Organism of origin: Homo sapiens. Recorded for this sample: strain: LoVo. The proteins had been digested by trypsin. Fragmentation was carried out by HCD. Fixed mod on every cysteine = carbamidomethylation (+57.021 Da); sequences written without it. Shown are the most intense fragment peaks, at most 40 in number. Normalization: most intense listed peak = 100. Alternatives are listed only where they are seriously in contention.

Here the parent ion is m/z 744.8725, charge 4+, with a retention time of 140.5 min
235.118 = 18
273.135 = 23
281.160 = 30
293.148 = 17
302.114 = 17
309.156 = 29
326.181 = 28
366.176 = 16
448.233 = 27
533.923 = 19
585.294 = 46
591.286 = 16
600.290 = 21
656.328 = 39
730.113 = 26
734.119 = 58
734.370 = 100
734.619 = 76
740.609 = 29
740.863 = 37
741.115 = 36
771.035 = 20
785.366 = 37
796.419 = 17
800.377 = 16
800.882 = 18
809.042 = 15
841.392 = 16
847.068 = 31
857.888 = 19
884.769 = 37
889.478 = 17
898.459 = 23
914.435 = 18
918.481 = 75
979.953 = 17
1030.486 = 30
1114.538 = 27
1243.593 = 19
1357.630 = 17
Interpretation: (carb)-GPKILDHLTMIDNKNESELEAHLCR (99%)
Formula: C125H206N38O42S2
Matched intensity: 49%
Bonds covered: 15 of 24
From protein: Cytoskeleton-associated protein 5 (CKAP5, Q14008)
Protein positions: 1772-1796
Protein's organism: Homo sapiens
Measured neutral mass: 2975.461 Da
Stretches of unproven order: G1-K3, D6-L8, N13-K14, S17-E18, L23-R25
Fragment matches: y4 = 585.294, y5 = 656.328, precursor-NH3++++ iso1 = 740.863, y6 = 785.366, precursor-NH3++++ iso2 = 741.115, y17++ = 1030.486, precursor-NH3++++ = 740.609, b3-NH3 = 309.156, b3 = 326.181, y9 = 1114.538, y3 = 448.233, y7 = 898.459, y14++ = 857.888, y13+++ = 533.923, y10 = 1243.593, y15++ = 914.435, y13++ iso1 = 800.882, y16++ = 979.953, y4++ = 293.148, y11 = 1357.630, y13++ = 800.377, internal-LDH = 366.176, y20+++ = 809.042